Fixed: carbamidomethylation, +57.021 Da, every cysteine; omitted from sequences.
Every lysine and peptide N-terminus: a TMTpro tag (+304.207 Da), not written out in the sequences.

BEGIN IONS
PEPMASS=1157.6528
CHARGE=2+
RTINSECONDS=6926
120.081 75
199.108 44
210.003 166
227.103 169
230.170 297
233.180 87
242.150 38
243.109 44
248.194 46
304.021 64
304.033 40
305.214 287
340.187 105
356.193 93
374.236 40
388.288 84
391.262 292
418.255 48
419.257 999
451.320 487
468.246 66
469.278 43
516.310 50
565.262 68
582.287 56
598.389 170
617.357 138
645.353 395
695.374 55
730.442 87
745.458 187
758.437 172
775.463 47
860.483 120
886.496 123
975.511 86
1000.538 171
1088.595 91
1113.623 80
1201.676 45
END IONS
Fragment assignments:
| m/z | ion |
|---|---|
| 451.320 | y(1) +K |
| 598.389 | y(2) +F |
| 745.458 | y(3) +F |
| 860.483 | y(4) +D |
| 975.511 | y(5) +D |
| 1088.595 | y(6) +L |
| 1201.676 | y(7) +L |
| 419.257 | b(1) +N |
| 516.310 | b(2) +P |
| 645.353 | b(3) +E |
| 758.437 | b(4) +L |
| 886.496 | b(5) +Q |
| 1000.538 | b(6) +N |
| 1113.623 | b(7) +L |
| 391.262 | a(1) |
| 617.357 | a(3) |
| 730.442 | a(4) |
| 199.108 | internal-PE-CO |
| 227.103 | internal-PE |
| 242.150 | internal-LQ |
| 243.109 | internal-QN |
| 340.187 | internal-PEL |
| 356.193 | internal-LQN |
| 468.246 | internal-PELQ |
| 469.278 | internal-LQNL |
| 582.287 | internal-PELQN |
| 695.374 | internal-PELQNL |
| 120.081 | Imm-F |
| 305.214 | intact tag |
Proposed peptide: NPELQNLLLDDFFK, 99%
Molecular formula: C95[13C]14H170N20[15N]4O30 | Precursor mass error: +1.9 ppm | Measured neutral mass: 2313.291 Da

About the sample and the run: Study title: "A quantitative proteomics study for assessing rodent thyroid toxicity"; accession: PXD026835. Material from Rattus norvegicus was analysed. Sample details: strain: Wistar (RjHan:WI), male; material: liver; fraction: 1. The sample was digested using trypsin. The spectra come from Q Exactive HF, and fragmentation was by HCD.